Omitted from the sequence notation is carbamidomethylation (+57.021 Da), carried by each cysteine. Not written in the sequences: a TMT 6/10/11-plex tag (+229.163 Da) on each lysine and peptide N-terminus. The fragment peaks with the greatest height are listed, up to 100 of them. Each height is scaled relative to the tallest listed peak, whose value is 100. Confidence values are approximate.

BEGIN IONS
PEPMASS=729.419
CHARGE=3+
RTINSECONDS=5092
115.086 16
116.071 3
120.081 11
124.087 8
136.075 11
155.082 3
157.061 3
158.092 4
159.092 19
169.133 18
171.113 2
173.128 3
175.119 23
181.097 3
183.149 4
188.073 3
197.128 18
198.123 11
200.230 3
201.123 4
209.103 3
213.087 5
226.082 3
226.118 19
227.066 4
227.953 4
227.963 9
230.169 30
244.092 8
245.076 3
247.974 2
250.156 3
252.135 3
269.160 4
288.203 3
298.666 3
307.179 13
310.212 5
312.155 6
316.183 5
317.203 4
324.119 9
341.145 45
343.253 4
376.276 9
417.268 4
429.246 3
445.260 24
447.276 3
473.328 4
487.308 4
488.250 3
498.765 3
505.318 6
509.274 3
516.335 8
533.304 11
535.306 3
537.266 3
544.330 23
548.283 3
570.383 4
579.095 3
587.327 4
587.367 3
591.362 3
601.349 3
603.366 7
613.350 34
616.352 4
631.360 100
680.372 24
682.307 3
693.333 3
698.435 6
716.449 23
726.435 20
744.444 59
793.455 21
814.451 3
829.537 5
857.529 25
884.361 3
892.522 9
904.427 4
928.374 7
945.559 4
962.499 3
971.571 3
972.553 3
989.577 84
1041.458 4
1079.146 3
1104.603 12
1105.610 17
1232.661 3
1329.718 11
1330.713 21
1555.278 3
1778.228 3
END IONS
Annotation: 631.36 [b4] | 989.58 [y9] | 744.44 [b5] | 341.15 [PQD internal] | 613.35 [b4-18] | 230.17 [tag ion] | 857.53 [b6] | 445.26 [b2] | 680.37 [y6] | 544.33 [b3] | 175.12 [y1] | 716.45 [a5] | 793.46 [y7] | 726.44 [b5-18] | 226.12 [PQ internal] | 197.13 [PV internal] | 169.13 [PV-28 internal] | 1105.61 [y10 M+1] | 1104.60 [y10] | 120.08 [Imm-F] | 533.30 [y5] | 198.12 [PQ-28 internal] | 1329.72 [y12] | 892.52 [y8] | 244.09 [QD internal] | 516.34 [a3] | 603.37 [a4] | 312.16 [DPV internal] | 213.09 [DP internal] | 310.21 [PVL internal] | 829.54 [a6] | 158.09 [y1-17] | 317.20 [b1] | 417.27 [a2] | 201.12 [SI internal] | 971.57 [y9-18] | 972.55 [y9-17] | 288.20 [y2] | 1232.66 [y11] | 537.27 [PQDPV internal] | 429.25 [y4-17] | 173.13 [SI-28 internal]
Likeliest peptide: SQVSIIPQDPVLFSGTLR, probability 99%
Modifications: only the fixed ones; Formula: C96[13C]4H165N24[15N]O29; Calculated mass: 2185.2310 Da; Explained intensity: 73%; Protein match: LD17001p (rdog, Q961D3); Position in protein: 1172-1189; Taxon: Drosophila melanogaster; Neutral mass: 2185.235 Da

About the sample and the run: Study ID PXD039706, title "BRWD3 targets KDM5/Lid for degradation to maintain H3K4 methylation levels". Sample species: Drosophila melanogaster. The sample: material: embryos; time: 18-24 h after egg laying; extract: anti-HA immunoprecipitation; mixed conditions: BRWD3-HA IP and Oregon-R control IP, 3 replicates each. Proteins were digested with trypsin. MS2 spectra: HCD, acquired on Orbitrap Fusion.